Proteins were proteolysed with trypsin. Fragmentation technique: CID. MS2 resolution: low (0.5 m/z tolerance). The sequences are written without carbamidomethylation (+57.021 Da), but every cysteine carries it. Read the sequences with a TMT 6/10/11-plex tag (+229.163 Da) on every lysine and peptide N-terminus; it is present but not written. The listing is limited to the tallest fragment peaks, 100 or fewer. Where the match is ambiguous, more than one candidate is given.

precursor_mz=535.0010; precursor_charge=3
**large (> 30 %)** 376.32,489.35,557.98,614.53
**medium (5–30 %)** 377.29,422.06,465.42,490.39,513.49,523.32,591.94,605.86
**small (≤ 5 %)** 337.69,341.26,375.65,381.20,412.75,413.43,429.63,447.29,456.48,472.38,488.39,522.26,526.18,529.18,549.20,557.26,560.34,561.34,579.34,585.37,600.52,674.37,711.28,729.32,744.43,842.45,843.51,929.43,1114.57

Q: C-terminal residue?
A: Lysine, symbol K.

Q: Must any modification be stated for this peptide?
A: No reportable modification.

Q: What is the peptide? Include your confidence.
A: EIIGSLSNAIK, confident

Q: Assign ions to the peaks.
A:
557.98,b_9(2+)
376.32,y_1
489.35,y_2
614.53,b_10(2+)
605.86,b_10-18(2+) or b_10-17(2+)
490.39,y_2 13C
377.29,y_1 13C
513.49,b_8-18(2+)
422.06,b_6(2+)
465.42,b_7(2+)
560.34,y_3
529.18,precursor-18(3+)
842.45,b_6
412.75,b_6-18(2+)
585.37,b_3
456.48,b_7-18(2+)
674.37,y_4
561.34,y_3 13C
843.51,b_6 13C

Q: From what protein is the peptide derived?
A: F-BAR domain only protein 2 (FCHO2, Q0JRZ9), residues 215 to 225.

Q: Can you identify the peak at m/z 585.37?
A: At m/z 585.37: b_3, corresponding to the first 3 residues (EII), charge 1+.

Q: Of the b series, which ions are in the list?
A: b3, b6, b7, b9 and b10.

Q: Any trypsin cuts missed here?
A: None.